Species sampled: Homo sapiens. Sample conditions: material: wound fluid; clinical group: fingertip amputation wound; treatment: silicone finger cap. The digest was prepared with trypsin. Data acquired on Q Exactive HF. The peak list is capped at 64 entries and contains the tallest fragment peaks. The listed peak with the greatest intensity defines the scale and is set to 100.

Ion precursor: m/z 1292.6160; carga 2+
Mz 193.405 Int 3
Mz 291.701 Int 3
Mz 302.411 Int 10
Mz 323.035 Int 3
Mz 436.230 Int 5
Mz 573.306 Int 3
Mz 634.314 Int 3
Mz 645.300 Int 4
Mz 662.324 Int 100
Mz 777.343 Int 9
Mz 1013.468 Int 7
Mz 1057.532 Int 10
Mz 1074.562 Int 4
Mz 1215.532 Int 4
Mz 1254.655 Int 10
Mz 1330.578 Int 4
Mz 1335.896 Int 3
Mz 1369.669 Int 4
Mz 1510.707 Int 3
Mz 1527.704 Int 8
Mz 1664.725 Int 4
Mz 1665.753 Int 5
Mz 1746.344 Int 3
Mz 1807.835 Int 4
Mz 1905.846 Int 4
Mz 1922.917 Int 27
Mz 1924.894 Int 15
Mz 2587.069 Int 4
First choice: not identified
Neutral mass: 2583.217 Da